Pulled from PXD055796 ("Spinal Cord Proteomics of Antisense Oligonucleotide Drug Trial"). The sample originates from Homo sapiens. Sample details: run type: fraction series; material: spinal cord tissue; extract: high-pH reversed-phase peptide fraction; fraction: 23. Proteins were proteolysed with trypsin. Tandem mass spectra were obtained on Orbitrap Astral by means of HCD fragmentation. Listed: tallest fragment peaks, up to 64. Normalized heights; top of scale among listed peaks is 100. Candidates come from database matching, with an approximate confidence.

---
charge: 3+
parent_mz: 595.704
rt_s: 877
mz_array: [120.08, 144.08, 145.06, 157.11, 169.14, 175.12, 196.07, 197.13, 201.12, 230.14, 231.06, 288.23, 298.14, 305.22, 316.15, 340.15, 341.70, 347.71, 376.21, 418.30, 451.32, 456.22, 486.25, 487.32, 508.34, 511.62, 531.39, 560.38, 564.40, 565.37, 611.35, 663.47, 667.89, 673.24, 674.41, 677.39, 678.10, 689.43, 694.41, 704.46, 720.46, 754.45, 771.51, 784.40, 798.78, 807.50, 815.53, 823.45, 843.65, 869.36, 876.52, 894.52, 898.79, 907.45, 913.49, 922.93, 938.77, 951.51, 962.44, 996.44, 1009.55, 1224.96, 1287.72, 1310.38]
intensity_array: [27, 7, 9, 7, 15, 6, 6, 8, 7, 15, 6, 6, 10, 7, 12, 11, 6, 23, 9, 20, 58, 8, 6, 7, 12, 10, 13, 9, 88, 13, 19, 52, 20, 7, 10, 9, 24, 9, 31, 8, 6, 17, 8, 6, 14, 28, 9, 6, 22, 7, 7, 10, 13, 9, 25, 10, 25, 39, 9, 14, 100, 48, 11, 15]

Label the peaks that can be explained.
120.08 Imm-F
298.14 internal ISD-H2O
305.22 tag ion
316.15 internal ISD
418.30 b1
451.32 y1
564.40 y2
565.37 b2
663.47 y3
694.41 b3
807.50 b4
876.52 b5-H2O
894.52 b5
1009.55 b6

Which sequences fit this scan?
[TMTpro]-LFEISDIVIK[TMTpro] (0.99)

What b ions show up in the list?
b1, b2, b3, b4, b5 and b6.

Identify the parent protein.
Phenylalanine--tRNA ligase beta subunit (FARSB, Q9NSD9), residues 474 to 483.

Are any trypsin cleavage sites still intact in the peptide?
Zero missed sites.

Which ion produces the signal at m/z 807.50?
The annotation at m/z 807.50 is b4, which stands for the first 4 residues (LFEI), charge 1+.